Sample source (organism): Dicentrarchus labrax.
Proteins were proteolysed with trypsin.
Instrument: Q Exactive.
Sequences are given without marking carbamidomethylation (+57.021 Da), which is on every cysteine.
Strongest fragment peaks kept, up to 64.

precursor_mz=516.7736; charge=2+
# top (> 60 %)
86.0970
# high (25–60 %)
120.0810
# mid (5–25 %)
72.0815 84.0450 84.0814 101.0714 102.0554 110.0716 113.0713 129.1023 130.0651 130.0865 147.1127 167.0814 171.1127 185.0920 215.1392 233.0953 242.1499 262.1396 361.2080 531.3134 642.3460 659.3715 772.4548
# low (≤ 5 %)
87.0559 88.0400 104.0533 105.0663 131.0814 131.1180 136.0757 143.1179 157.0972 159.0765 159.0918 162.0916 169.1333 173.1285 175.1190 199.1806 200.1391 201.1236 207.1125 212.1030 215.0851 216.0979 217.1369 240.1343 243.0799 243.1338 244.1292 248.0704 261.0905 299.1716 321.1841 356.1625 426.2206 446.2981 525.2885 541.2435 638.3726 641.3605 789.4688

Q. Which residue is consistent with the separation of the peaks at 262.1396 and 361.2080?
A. Difference 99.0684, in line with valine (V) (residue mass 99.0684).

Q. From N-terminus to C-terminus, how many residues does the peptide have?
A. 9 residues long.

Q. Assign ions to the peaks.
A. y1 at 147.1127, y2 at 262.1396, y3 at 361.2080, y5 at 531.3134, y6 at 659.3715, y7 at 772.4548, b2 at 261.0905, y1-H2O at 129.1023, y1-NH3 at 130.0865, y2-H2O at 244.1292, y6-H2O at 641.3605, y6-NH3 at 642.3460, y6-H2O²⁺ at 321.1841, b2-H2O at 243.0799, b3-H2O at 356.1625, b5-H2O at 541.2435, a1 at 102.0554, a2 at 233.0953, int(GL-CO) at 143.1179, int(GL) at 171.1127, int(LQ) at 242.1499, int(LQG) at 299.1716, imm(V) at 72.0815, imm(E-H2O) at 84.0450, imm(K-NH3) at 84.0814, imm(L/I) at 86.0970, imm(D) at 88.0400, imm(Q) at 101.0714, imm(M) at 104.0533

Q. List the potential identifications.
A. {"EMLQGLVDK": 0.99}

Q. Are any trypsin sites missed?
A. None were missed.

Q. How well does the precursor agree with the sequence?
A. m/z calculated: 516.7733. Resulting error: +0.5 ppm.

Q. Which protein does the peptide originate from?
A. Neutral alpha-glucosidase AB (ganabb, A0A8P4GE01), residues 466 to 474.